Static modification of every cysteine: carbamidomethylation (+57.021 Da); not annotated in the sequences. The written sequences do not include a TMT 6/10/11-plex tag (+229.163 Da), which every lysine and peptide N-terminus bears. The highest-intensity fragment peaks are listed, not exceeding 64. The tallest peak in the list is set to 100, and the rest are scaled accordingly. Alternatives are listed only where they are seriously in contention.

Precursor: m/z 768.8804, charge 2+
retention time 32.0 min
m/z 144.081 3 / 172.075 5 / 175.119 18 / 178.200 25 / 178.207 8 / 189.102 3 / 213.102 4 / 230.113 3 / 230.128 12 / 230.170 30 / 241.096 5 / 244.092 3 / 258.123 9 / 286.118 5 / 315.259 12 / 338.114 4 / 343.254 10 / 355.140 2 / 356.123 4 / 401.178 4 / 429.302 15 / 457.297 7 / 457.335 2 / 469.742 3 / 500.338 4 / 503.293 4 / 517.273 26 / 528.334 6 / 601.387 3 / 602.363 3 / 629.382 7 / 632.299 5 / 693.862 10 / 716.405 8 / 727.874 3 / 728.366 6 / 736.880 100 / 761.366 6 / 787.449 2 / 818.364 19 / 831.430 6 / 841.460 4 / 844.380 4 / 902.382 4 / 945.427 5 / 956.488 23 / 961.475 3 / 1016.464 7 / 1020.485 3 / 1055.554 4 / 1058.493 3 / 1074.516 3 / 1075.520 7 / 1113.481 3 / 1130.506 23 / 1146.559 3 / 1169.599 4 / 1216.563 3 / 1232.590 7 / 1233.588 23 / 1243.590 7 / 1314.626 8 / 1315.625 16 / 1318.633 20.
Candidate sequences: {"INATM[+15.9949]EDVNER": 0.99}
Modified residues: oxidation on M5
Monoisotopic mass: 1535.7453 Da
Intensity explained: 58%
Bond coverage: 8 of 10
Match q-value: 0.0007
Precursor neutral mass: 1535.746 Da
Marked peaks: y1 at 175.119; intact tag at 230.170; a1 at 315.259; b1 at 343.254; y3-NH3 at 401.178; a2 at 429.302; b2 at 457.297; a3 at 500.338; y4 at 517.273; b3 at 528.334; a4 at 601.387; b4 at 629.382; y5 at 632.299; prec-CH4SO²⁺ at 736.880; b6-CH4SO at 841.460; y7-CH4SO at 844.380; y8-CH4SO at 945.427; b7-CH4SO at 956.488; y9-CH4SO at 1016.464; b7 at 1020.485; b8-CH4SO at 1055.554; y10-CH4SO at 1130.506; b9-CH4SO at 1169.599; b9-NH3 at 1216.563; b9 at 1233.588

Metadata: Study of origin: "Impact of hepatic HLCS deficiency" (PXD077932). Sample species: Mus musculus. Conditions of this sample: run type: fraction series; material: liver; genotype: Hlcs floxed; time: 24 h fasted; tmt mix: eGFP-injected control and iCre-injected Hlcs liver knockout; fraction: 9. Digestion protease: trypsin. The measurements used Orbitrap Fusion Lumos as the mass spectrometer and HCD for fragmentation.